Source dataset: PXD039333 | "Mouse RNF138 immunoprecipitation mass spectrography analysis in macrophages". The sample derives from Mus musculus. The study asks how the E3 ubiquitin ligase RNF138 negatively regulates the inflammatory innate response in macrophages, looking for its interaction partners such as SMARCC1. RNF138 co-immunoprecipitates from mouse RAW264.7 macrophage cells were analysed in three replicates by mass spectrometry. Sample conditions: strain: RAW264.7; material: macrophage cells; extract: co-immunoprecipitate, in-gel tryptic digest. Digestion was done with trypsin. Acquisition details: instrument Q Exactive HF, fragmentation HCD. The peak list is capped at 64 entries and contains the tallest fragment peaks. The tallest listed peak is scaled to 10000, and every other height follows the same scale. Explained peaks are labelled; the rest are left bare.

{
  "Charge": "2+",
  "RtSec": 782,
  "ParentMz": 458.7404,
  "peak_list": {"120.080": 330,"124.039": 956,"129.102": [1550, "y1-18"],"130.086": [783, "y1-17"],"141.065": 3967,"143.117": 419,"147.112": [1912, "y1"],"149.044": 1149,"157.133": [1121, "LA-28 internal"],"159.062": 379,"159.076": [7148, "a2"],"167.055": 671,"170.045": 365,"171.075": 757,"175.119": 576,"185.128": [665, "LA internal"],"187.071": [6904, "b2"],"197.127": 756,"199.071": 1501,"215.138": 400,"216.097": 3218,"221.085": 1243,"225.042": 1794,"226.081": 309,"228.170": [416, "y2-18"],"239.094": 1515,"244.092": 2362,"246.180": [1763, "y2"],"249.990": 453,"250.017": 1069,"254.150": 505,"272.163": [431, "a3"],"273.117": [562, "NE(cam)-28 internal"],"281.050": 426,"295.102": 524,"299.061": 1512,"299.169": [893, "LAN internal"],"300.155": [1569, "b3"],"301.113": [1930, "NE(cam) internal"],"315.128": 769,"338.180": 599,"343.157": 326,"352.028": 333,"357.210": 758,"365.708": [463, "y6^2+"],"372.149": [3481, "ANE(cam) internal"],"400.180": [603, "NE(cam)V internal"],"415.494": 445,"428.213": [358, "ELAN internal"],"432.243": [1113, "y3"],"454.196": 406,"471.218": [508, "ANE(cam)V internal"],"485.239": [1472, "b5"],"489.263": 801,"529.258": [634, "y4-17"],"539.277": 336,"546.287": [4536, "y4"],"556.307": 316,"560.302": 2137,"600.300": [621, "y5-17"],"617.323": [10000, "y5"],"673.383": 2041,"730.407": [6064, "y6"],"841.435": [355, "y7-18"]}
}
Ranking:
  GELANE(cam)VK - strong, 90%
PTMs: carbamidomethylation on E6
Precursor error: +0.1 ppm
Intensity explained: 61%
Backbone bonds with an ion: 6 of 7
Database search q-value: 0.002
From protein: Myosin-9 (Myh9, Q8VDD5)
Location: 1227-1234
Measured neutral mass: 915.466 Da